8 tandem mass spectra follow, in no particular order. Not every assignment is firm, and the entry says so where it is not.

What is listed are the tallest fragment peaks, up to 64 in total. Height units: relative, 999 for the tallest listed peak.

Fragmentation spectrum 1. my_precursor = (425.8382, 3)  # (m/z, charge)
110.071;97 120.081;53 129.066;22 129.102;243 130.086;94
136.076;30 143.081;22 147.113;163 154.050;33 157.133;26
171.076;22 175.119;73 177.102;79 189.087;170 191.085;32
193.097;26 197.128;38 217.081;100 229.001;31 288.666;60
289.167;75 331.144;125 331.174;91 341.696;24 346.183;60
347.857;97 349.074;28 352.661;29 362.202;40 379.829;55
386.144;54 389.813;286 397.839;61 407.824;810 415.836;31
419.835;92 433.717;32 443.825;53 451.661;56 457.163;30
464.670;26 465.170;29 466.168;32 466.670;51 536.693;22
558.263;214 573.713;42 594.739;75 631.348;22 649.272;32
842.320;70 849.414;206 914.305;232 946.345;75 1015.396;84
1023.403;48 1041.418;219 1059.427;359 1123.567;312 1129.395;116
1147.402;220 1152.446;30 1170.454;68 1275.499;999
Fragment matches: y1-H2O at 129.102; y1-NH3 at 130.086; y1 at 147.113; a2 at 189.087; b2 at 217.081; y4 at 362.202; p-H2O^3 at 419.835; y9-H2O^2 at 464.670; y9-H2O^2+i at 465.170; y11^2 at 594.739; b8 at 914.305; y9 at 946.345; y10-H2O at 1041.418; y10 at 1059.427; b11 at 1129.395; y11-H2O at 1170.454; p at 1275.499
Proposed sequence: SEISENTDASGK, carrying a calcium ion in place of two protons (+37.947 Da) at an undetermined site
Estimated probability: 40%
Competing matches: anything else, 60%

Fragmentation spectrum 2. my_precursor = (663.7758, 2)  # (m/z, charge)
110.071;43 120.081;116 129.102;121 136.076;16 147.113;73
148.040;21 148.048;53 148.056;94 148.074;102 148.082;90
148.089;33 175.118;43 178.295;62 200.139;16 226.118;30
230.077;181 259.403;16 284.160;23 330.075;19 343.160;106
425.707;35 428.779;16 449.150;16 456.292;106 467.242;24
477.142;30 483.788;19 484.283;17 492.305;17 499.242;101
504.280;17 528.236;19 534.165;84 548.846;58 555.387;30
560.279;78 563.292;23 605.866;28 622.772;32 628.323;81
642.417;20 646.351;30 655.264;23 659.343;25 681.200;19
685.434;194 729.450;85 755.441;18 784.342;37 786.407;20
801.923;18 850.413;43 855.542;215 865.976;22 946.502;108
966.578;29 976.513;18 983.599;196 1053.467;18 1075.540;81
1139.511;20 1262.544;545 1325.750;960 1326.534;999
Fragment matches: F immonium at 120.081; y1-H2O at 129.102; y1 at 147.113; b3 at 330.075; y8^2 at 425.707; a4 at 449.150; y9-CH4SO^2 at 467.242; b4 at 477.142; y9^2 at 499.242; y4 at 504.280; b5 at 534.165; y6 at 646.351; p-NH3^2 at 655.264; b6 at 681.200; y8-CH4SO at 786.407; y8 at 850.413
Proposed sequence: C(+39.99)ADFGM(+15.99)AADKNK
Estimated probability: 40%
Competing matches: anything else, 60%

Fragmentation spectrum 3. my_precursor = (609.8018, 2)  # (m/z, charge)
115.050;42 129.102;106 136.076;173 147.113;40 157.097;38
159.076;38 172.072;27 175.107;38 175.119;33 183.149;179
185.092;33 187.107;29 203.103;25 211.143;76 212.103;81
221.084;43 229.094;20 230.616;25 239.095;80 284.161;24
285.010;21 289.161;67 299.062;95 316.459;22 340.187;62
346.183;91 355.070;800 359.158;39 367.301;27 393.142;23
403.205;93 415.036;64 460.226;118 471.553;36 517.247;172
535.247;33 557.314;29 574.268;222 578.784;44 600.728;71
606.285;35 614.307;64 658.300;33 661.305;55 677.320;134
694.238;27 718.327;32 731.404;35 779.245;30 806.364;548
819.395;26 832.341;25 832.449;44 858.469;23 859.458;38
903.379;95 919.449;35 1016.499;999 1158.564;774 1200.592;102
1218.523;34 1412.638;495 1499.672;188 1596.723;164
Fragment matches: a2 at 175.107; y1 at 175.119; b2-H2O at 185.092; b2 at 203.103; int. PIE at 340.187; y9^2 at 460.226; y5 at 535.247; y6 at 606.285; y7 at 677.320; y8 at 806.364; y9 at 919.449; y10 at 1016.499
Proposed sequence: TTPIEAAS(+27.99)SGTR
Estimated probability: 35%
Competing matches: TTPIEAASS(+27.99)GTR, 35%; TTPIEAASSGT(+27.99)R, 20%
Positional isomers that this scan does not fully resolve.

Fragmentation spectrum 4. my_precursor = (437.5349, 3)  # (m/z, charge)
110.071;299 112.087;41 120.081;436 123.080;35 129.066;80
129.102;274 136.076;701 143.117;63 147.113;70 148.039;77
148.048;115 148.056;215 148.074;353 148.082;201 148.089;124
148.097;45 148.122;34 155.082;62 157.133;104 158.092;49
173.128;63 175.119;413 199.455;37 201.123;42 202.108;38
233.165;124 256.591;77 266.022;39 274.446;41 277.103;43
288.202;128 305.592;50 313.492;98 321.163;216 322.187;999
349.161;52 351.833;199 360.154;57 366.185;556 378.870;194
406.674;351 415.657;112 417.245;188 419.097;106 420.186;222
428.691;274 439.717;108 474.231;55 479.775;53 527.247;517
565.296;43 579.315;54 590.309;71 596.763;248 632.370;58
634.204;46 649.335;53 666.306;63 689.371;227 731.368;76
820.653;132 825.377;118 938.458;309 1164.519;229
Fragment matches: R-NH3 immonium at 112.087; y1-NH3 at 158.092; y1 at 175.119; y2 at 288.202; y7^3 at 313.492; y5^2 at 349.161; y8^3 at 351.833; y3 at 417.245; y8^2 at 527.247; y6 at 825.377; y7 at 938.458; y9-NH3 at 1164.519
Proposed sequence: EQDLQLEELR plus a calcium ion in place of two protons (+37.947 Da), site not determined
Estimated probability: 90%

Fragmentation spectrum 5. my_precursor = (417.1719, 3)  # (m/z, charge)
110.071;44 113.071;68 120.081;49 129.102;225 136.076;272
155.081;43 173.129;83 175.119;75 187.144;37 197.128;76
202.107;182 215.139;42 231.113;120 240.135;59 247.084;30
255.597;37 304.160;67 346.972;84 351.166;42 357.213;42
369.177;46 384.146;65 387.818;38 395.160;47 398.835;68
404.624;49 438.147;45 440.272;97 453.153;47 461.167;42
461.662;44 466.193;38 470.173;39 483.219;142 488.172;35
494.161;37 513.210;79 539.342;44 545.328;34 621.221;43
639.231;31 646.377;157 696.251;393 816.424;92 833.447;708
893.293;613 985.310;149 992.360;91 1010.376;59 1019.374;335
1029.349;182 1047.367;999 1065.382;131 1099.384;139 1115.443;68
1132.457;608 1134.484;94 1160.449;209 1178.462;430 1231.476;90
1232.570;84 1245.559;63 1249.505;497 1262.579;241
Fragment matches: no ion series assigned
Proposed sequence: not identified

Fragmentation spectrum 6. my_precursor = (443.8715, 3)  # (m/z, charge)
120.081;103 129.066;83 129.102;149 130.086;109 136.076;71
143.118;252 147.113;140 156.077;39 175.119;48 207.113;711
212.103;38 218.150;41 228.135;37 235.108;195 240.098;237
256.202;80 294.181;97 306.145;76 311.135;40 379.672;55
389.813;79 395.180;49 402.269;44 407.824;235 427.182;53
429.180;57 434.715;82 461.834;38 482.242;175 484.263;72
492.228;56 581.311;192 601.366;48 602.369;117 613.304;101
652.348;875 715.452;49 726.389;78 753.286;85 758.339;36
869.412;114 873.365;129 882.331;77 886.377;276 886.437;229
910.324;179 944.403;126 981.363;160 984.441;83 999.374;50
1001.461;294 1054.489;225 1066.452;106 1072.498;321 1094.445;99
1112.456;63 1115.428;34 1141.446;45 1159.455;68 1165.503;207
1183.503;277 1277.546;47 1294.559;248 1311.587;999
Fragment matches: F immonium at 120.081; y1-H2O at 129.102; y1-NH3 at 130.086; y1 at 147.113; y2 at 218.150; b2-H2O at 240.098; b3-H2O at 311.135; y4 at 402.269; y9-H2O^2 at 492.228; b8-H2O at 910.324; b9-H2O at 981.363; y9-NH3 at 984.441; b9 at 999.374; y9 at 1001.461; y10-H2O at 1054.489; y10 at 1072.498; b10-H2O at 1094.445; b10 at 1112.456; b11 at 1183.503
Proposed sequence: EQADFAVEALAK, carrying a calcium ion in place of two protons (+37.947 Da) at an undetermined site
Estimated probability: 90%

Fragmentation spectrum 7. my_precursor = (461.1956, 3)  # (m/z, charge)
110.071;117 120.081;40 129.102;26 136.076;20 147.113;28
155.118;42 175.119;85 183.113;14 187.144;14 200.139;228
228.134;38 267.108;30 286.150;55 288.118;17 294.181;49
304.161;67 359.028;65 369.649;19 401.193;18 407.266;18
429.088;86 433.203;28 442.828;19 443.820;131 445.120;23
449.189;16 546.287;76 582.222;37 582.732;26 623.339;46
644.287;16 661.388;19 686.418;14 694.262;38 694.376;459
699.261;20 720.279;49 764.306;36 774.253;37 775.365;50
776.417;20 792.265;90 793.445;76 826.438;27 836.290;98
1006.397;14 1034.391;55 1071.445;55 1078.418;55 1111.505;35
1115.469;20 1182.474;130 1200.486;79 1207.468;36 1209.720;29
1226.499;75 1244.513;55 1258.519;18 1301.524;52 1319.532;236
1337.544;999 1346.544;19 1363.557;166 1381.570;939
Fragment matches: H immonium at 110.071; y1 at 175.119; b2 at 267.108; y2-H2O at 286.150; y2 at 304.161; y3 at 433.203; y4 at 546.287; y5 at 699.261; b7 at 836.290; b9 at 1078.418; y9 at 1115.469; b10 at 1207.468; y10-H2O at 1226.499; y10 at 1244.513; p at 1381.570
Proposed sequence: HEAMITDLEER with a calcium ion in place of two protons (+37.947 Da) (unlocalised)
Estimated probability: 40%
Competing matches: anything else, 60%

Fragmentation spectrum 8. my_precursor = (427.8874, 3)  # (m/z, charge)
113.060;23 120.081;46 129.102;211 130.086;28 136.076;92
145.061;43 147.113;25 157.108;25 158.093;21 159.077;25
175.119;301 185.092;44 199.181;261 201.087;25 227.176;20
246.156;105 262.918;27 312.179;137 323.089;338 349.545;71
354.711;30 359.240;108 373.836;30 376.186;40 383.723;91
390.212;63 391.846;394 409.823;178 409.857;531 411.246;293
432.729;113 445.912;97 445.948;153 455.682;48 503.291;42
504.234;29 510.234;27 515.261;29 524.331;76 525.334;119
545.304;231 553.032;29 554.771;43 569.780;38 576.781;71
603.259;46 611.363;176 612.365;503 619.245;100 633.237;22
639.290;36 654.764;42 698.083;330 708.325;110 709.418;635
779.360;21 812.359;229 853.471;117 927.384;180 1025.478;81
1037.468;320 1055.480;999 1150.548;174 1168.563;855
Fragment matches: y1-H2O at 157.108; y1-NH3 at 158.093; y1 at 175.119; a2 at 199.181; b2 at 227.176; y3 at 390.212; y8-NH3^2 at 455.682; y4 at 503.291; b6 at 708.325; b7 at 779.360; y7 at 812.359; y8 at 927.384; y9-H2O at 1037.468; y9 at 1055.480; y10-H2O at 1150.548; y10 at 1168.563
Proposed sequence: LLKDAEALSQR with a calcium ion in place of two protons (+37.947 Da) (unlocalised)
Estimated probability: 90%

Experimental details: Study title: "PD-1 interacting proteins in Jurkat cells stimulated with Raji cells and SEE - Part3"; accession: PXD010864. Taxonomy: Homo sapiens. Affinity purification-mass spectrometry of Twin-Strep-tagged PD-1 expressed in Jurkat T cells to define the PD-1 interactome after contact with Raji B cells, with or without PD-L1 and the superantigen SEE. Cells were lysed before or 2 and 5 min after contact, with untagged PD-1 Jurkat cells as specificity controls, in three biological replicates. The runs here are peak lists from data-dependent runs used for spectral library building. Cleavage enzyme: trypsin. The experiment used Orbitrap Fusion Lumos as its mass spectrometer. Multiply charged fragments may be listed at their singly charged m/z, since the data were charge-deconvoluted.